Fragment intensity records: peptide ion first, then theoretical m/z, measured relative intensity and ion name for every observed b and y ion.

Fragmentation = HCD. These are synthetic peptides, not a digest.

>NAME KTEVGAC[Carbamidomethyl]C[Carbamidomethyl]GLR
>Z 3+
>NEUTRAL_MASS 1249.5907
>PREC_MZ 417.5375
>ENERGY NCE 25
| Ion m/z | rel. int. | label |
| ----- | ----- | ----- |
| 963.40 | 1 | b9 |
| 892.41 | 1 | y8 |
| 793.34 | 4 | y7 |
| 746.35 | 8 | b7 |
| 736.32 | 4 | y6 |
| 665.29 | 43 | y5 |
| 586.32 | 51 | b6 |
| 515.28 | 43 | b5 |
| 505.26 | 100 | y4 |
| 458.26 | 9 | b4 |
| 446.71 | 1 | y8++ |
| 397.18 | 5 | y7++ |
| 373.68 | 3 | b7++ |
| 368.67 | 5 | y6++ |
| 359.19 | 6 | b3 |
| 345.22 | 53 | y3 |
| 333.15 | 31 | y5++ |
| 293.66 | 9 | b6++ |
| 288.20 | 5 | y2 |
| 258.14 | 3 | b5++ |
| 253.13 | 10 | y4++ |
| 230.15 | 2 | b2 |
| 175.12 | 13 | y1 |

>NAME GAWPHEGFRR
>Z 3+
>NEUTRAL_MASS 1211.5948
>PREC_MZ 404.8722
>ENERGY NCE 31
| Ion m/z | rel. int. | label |
| ----- | ----- | ----- |
| 801.41 | 2 | y6 |
| 664.35 | 3 | y5 |
| 542.78 | 12 | y8++ |
| 535.31 | 2 | y4 |
| 449.74 | 100 | y7++ |
| 401.21 | 22 | y6++ |
| 332.68 | 3 | y5++ |
| 315.15 | 2 | b3 |
| 268.16 | 2 | y4++ |
| 175.12 | 15 | y1 |
| 129.07 | 3 | b2 |

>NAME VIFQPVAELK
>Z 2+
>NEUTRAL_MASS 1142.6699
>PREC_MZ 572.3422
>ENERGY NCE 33
| Ion m/z | rel. int. | label |
| ----- | ----- | ----- |
| 1044.61 | 11 | y9 |
| 931.52 | 55 | y8 |
| 784.46 | 8 | y7 |
| 656.40 | 100 | y6 |
| 466.27 | 3 | y8++ |
| 460.28 | 11 | y4 |
| 389.24 | 5 | y3 |
| 360.23 | 4 | b3 |
| 328.70 | 6 | y6++ |
| 260.20 | 9 | y2 |
| 213.16 | 51 | b2 |
| 147.11 | 23 | y1 |

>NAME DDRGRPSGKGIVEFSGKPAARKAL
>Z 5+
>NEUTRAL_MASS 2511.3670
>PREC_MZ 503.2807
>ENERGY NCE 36
| Ion m/z | rel. int. | label |
| ----- | ----- | ----- |
| 998.61 | 2 | y10 |
| 911.58 | 2 | y9 |
| 829.92 | 6 | b16++ |
| 801.41 | 4 | b15++ |
| 757.89 | 6 | b14++ |
| 726.46 | 100 | y7 |
| 687.40 | 8 | y13++ |
| 684.35 | 25 | b13++ |
| 638.37 | 24 | y19+++ |
| 637.86 | 31 | y12++ |
| 629.41 | 18 | y6 |
| 619.83 | 14 | b12++ |
| 596.31 | 6 | b17+++ |
| 573.34 | 39 | y11++ |
| 570.30 | 40 | b11++ |
| 558.37 | 13 | y5 |
| 553.61 | 2 | b16+++ |
| 513.76 | 29 | b10++ |
| 505.60 | 3 | b14+++ |
| 499.81 | 31 | y10++ |
| 487.34 | 3 | y4 |
| 485.25 | 13 | b9++ |
| 456.57 | 5 | b13+++ |
| 427.78 | 4 | y8++ |
| 413.56 | 4 | b12+++ |
| 387.16 | 1 | b3 |
| 382.56 | 7 | y11+++ |
| 380.54 | 5 | b11+++ |
| 363.73 | 57 | y7++ |
| 342.84 | 2 | b10+++ |
| 333.54 | 2 | y10+++ |
| 331.23 | 3 | y3 |
| 315.21 | 1 | y6++ |
| 300.65 | 10 | b5++ |
| 203.14 | 2 | y2 |
| 132.10 | 11 | y1 |

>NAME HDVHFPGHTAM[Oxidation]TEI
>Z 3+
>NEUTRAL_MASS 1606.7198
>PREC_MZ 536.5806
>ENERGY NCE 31
| Ion m/z | rel. int. | label |
| ----- | ----- | ----- |
| 972.45 | 9 | y9 |
| 927.42 | 8 | b8 |
| 790.36 | 6 | b7 |
| 738.82 | 28 | b13++ |
| 733.34 | 3 | b6 |
| 674.30 | 27 | b12++ |
| 636.29 | 53 | b5 |
| 623.77 | 73 | b11++ |
| 550.26 | 37 | b10++ |
| 514.74 | 21 | b9++ |
| 489.22 | 100 | b4 |
| 464.21 | 26 | b8++ |
| 367.17 | 19 | b6++ |
| 352.16 | 26 | b3 |
| 318.65 | 37 | b5++ |
| 253.09 | 48 | b2 |
| 245.11 | 30 | b4++ |
| 132.10 | 56 | y1 |

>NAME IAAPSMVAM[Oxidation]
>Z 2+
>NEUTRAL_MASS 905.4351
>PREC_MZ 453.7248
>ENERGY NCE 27
| Ion m/z | rel. int. | label |
| ----- | ----- | ----- |
| 722.32 | 11 | y7 |
| 670.36 | 12 | b7 |
| 651.28 | 17 | y6 |
| 571.29 | 11 | b6 |
| 336.16 | 8 | y3 |
| 256.17 | 11 | b3 |
| 237.09 | 53 | y2 |
| 185.13 | 35 | b2 |
| 166.05 | 100 | y1 |

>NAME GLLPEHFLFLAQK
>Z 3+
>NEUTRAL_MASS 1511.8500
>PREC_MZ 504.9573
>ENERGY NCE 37
| Ion m/z | rel. int. | label |
| ----- | ----- | ----- |
| 1229.67 | 2 | y10 |
| 1132.61 | 9 | y9 |
| 1003.57 | 27 | y8 |
| 866.51 | 65 | y7 |
| 794.42 | 1 | b7 |
| 719.45 | 53 | y6 |
| 671.88 | 9 | y11++ |
| 647.35 | 1 | b6 |
| 615.34 | 54 | y10++ |
| 606.36 | 51 | y5 |
| 566.81 | 9 | y9++ |
| 502.29 | 85 | y8++ |
| 459.29 | 41 | y4 |
| 346.21 | 65 | y3 |
| 284.20 | 10 | b3 |
| 275.17 | 36 | y2 |
| 230.15 | 1 | y4++ |
| 171.11 | 100 | b2 |
| 147.11 | 55 | y1 |

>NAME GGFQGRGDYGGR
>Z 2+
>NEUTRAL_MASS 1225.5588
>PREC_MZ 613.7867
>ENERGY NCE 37
| Ion m/z | rel. int. | label |
| ----- | ----- | ----- |
| 1052.45 | 10 | b11 |
| 995.43 | 6 | b10 |
| 938.41 | 4 | b9 |
| 775.35 | 69 | b8 |
| 660.32 | 1 | b7 |
| 624.27 | 27 | y6 |
| 603.30 | 6 | b6 |
| 585.28 | 1 | y11++ |
| 567.25 | 5 | y5 |
| 556.77 | 2 | y10++ |
| 483.23 | 3 | y9++ |
| 452.23 | 100 | y4 |
| 447.20 | 2 | b5 |
| 419.20 | 4 | y8++ |
| 390.69 | 1 | y7++ |
| 390.18 | 3 | b4 |
| 289.16 | 10 | y3 |
| 262.12 | 12 | b3 |
| 232.14 | 3 | y2 |
| 175.12 | 20 | y1 |
| 115.05 | 1 | b2 |

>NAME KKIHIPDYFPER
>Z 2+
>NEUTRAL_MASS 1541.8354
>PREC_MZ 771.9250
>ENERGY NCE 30
| Ion m/z | rel. int. | label |
| ----- | ----- | ----- |
| 1286.65 | 6 | y10 |
| 1173.57 | 20 | y9 |
| 1036.51 | 21 | y8 |
| 923.43 | 100 | y7 |
| 711.35 | 30 | y5 |
| 707.88 | 10 | y11++ |
| 643.83 | 5 | y10++ |
| 620.42 | 40 | b5 |
| 587.29 | 4 | y9++ |
| 507.34 | 14 | b4 |
| 401.21 | 6 | y3 |
| 370.28 | 18 | b3 |
| 257.20 | 9 | b2 |
| 175.12 | 33 | y1 |

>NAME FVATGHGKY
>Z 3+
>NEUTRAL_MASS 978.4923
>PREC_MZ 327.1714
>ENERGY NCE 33
| Ion m/z | rel. int. | label |
| ----- | ----- | ----- |
| 733.36 | 43 | y7 |
| 662.33 | 66 | y6 |
| 561.28 | 75 | y5 |
| 504.26 | 79 | y4 |
| 367.20 | 100 | y3 |
| 331.67 | 62 | y6++ |
| 310.18 | 39 | y2 |
| 281.14 | 60 | y5++ |
| 252.63 | 68 | y4++ |
| 247.14 | 21 | b2 |
| 182.08 | 65 | y1 |

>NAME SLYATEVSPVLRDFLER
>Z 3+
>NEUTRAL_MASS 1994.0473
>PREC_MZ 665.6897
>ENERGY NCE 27
| Ion m/z | rel. int. | label |
| ----- | ----- | ----- |
| 897.97 | 100 | y15++ |
| 816.44 | 87 | y14++ |
| 780.92 | 95 | y13++ |
| 730.40 | 41 | y12++ |
| 665.88 | 65 | y11++ |
| 616.34 | 20 | y10++ |
| 572.83 | 7 | y9++ |
| 564.31 | 3 | y4 |
| 536.27 | 2 | b5 |
| 435.22 | 7 | b4 |
| 364.19 | 21 | b3 |
| 201.12 | 24 | b2 |
| 175.12 | 3 | y1 |

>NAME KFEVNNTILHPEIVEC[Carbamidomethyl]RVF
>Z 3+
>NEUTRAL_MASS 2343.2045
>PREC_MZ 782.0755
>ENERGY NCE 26
| Ion m/z | rel. int. | label |
| ----- | ----- | ----- |
| 1398.72 | 2 | y11 |
| 1285.64 | 9 | y10 |
| 1196.64 | 33 | b10 |
| 1148.58 | 100 | y9 |
| 1108.56 | 70 | y18++ |
| 1059.58 | 46 | b9 |
| 1051.52 | 9 | y8 |
| 1035.03 | 63 | y17++ |
| 970.51 | 38 | y16++ |
| 946.50 | 14 | b8 |
| 922.48 | 21 | y7 |
| 920.97 | 41 | y15++ |
| 882.47 | 15 | b15++ |
| 863.95 | 13 | y14++ |
| 833.42 | 7 | b7 |
| 817.95 | 10 | b14++ |
| 809.40 | 25 | y6 |
| 806.93 | 6 | y13++ |
| 768.41 | 20 | b13++ |
| 756.41 | 6 | y12++ |
| 732.37 | 4 | b6 |
| 711.87 | 17 | b12++ |
| 710.33 | 16 | y5 |
| 699.86 | 9 | y11++ |
| 647.35 | 5 | b11++ |
| 643.32 | 38 | y10++ |
| 618.32 | 3 | b5 |
| 598.82 | 87 | b10++ |
| 581.29 | 27 | y4 |
| 574.79 | 96 | y9++ |
| 504.28 | 11 | b4 |
| 473.75 | 2 | b8++ |
| 417.21 | 5 | b7++ |
| 405.21 | 15 | b3 |
| 276.17 | 22 | b2 |
| 166.09 | 3 | y1 |

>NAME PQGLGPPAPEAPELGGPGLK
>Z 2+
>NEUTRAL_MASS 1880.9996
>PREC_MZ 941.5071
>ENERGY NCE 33
| Ion m/z | rel. int. | label |
| ----- | ----- | ----- |
| 1656.90 | 5 | y18 |
| 1622.82 | 1 | b18 |
| 1599.87 | 2 | y17 |
| 1486.79 | 32 | y16 |
| 1468.74 | 4 | b16 |
| 1429.77 | 39 | y15 |
| 1411.72 | 4 | b15 |
| 1354.70 | 2 | b14 |
| 1332.72 | 30 | y14 |
| 1241.62 | 2 | b13 |
| 1235.66 | 11 | y13 |
| 1164.63 | 88 | y12 |
| 1112.57 | 1 | b12 |
| 1067.57 | 4 | y11 |
| 1015.52 | 8 | b11 |
| 944.48 | 5 | b10 |
| 938.53 | 26 | y10 |
| 867.49 | 61 | y9 |
| 770.44 | 2 | y8 |
| 743.90 | 4 | y16++ |
| 718.39 | 33 | b8 |
| 715.39 | 78 | y15++ |
| 666.86 | 3 | y14++ |
| 647.35 | 2 | b7 |
| 641.40 | 23 | y7 |
| 618.34 | 1 | y13++ |
| 582.82 | 10 | y12++ |
| 550.30 | 9 | b6 |
| 528.31 | 37 | y6 |
| 471.29 | 24 | y5 |
| 453.25 | 17 | b5 |
| 414.27 | 33 | y4 |
| 396.22 | 39 | b4 |
| 317.22 | 3 | y3 |
| 283.14 | 100 | b3 |
| 260.20 | 5 | y2 |
| 226.12 | 57 | b2 |
| 147.11 | 8 | y1 |